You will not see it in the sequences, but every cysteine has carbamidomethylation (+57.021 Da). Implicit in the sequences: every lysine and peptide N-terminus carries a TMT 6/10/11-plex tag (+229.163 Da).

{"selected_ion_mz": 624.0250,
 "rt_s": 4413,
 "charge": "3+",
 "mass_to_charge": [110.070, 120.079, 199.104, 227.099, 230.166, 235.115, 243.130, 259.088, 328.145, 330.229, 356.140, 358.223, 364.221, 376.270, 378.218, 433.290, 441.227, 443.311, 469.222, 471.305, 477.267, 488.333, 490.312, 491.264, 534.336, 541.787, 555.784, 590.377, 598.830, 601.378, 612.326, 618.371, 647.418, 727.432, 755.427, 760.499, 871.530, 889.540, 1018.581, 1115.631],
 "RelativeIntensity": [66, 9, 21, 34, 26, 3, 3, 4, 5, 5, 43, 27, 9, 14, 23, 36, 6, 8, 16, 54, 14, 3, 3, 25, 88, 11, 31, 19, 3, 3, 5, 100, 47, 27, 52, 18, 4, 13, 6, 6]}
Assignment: QLFHPEQ[+0.9840]LITGK (0.99)
Mods: deamidation on Q7
Chemical formula: C81[13C]8H142N18[15N]2O23
Monoisotopic mass: 1869.0766 Da
Matched intensity: 94%
Backbone bonds with an ion: 11 of 11
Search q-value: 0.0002
Measured neutral mass: 1869.053 Da
Order taken from the database: none
What each peak is: H immonium at 110.07, F immonium at 120.08, int. PE-CO at 199.10, int. PE at 227.10, cleaved tag at 230.17, int. HP at 235.12, int. Q[+0.9840]L at 243.13, int. EQ[+0.9840] at 259.09, a1 at 330.23, int. PEQ[+0.9840] at 356.14, b1 at 358.22, y1 at 376.27, b4 2+ at 378.22, y2 at 433.29, a2 at 443.31, int. PEQ[+0.9840]L at 469.22, b2 at 471.31, b6 2+ at 491.26, y3 at 534.34, b7 2+ at 555.78, a3 at 590.38, b8 2+ at 612.33, b3 at 618.37, y4 at 647.42, a4 at 727.43, b4 at 755.43, y5 at 760.50, y6-H2O at 871.53, y6 at 889.54, y7 at 1018.58, y8 at 1115.63

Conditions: The sample comes from Mus musculus. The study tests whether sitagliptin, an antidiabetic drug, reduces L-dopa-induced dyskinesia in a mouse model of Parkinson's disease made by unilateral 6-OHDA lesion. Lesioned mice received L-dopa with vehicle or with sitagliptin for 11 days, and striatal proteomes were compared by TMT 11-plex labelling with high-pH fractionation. Sample details: run type: fraction series; material: striatum; mixed conditions: vehicle + L-dopa and sitagliptin + L-dopa; fraction: fraction 09. The proteins were cleaved with trypsin. Data were collected with HCD fragmentation on Orbitrap Exploris 240.